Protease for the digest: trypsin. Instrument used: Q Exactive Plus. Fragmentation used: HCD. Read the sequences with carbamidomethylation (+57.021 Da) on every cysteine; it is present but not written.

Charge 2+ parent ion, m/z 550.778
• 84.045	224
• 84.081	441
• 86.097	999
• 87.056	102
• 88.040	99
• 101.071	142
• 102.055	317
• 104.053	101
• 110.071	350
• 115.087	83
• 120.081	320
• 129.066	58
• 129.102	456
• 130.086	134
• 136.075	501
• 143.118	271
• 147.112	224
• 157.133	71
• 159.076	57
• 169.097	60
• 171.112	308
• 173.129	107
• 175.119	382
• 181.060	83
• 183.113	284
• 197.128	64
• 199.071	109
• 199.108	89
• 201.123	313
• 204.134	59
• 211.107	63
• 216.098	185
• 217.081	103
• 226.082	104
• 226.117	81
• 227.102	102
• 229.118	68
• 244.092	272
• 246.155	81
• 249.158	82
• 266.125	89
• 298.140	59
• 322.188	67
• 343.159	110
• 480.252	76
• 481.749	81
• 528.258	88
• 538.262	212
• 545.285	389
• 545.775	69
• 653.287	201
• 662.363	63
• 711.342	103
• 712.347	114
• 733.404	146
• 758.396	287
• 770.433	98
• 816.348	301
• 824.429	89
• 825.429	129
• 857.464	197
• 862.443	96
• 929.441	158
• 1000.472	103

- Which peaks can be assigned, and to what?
  Imm-E-H2O 84.045
Imm-L/I 86.097
a(1) 87.056
Imm-E 102.055
y(1) 175.119
a(2) 216.098
b(2)-H2O 226.082
b(2) 244.092
b(3) 343.159
y(4)-NH3 528.258
b(5)-H2O 538.262
y(4) 545.285
y(6) 758.396
y(7) 857.464

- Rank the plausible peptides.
  NEVNVPCLR
Conf.: 95%